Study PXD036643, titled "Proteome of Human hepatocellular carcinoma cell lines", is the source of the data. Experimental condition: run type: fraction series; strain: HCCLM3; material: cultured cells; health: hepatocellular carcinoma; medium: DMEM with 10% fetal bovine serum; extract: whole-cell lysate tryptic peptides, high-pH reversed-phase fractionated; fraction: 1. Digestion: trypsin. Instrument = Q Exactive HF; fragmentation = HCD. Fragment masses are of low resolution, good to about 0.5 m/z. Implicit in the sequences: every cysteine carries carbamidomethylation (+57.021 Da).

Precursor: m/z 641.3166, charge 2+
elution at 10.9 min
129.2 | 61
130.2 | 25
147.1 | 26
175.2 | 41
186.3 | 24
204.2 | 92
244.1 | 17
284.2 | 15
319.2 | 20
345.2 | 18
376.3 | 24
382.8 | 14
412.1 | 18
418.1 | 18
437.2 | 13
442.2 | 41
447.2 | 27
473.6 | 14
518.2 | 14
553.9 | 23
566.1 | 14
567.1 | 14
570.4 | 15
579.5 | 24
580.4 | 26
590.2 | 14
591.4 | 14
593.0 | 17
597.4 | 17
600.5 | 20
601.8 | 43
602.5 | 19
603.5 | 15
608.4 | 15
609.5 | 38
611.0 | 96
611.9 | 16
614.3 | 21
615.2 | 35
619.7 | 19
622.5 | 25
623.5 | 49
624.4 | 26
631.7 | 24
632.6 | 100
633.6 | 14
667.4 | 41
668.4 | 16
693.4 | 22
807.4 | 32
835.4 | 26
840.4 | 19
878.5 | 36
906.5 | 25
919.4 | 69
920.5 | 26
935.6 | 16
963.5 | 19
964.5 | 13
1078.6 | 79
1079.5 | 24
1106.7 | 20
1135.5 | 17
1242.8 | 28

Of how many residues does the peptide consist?
16 amino acid residues.

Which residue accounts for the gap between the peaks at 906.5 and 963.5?
The gap amounts to 57.0; the matching residue is glycine (G) at residue mass 57.0.

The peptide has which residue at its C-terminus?
Lysine, written K.

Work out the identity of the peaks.
* 147.1 = y1
* 204.2 = y2
* 319.2 = y3
* 376.3 = y4
* 447.2 = y5
* 518.2 = y6
* 615.2 = y7
* 840.4 = y10
* 442.2 = b6
* 667.4 = b9
* 382.8 = b10²⁺
* 835.4 = b11
* 906.5 = b12
* 963.5 = b13
* 1078.6 = b14
* 1135.5 = b15
* 129.2 = y1-H2O
* 632.6 = precursor-H2O²⁺
* 964.5 = b13 isotope
* 1079.5 = b14 isotope

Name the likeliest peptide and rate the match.
GGGGGRPGAPAAGDGK
Match confidence: very strong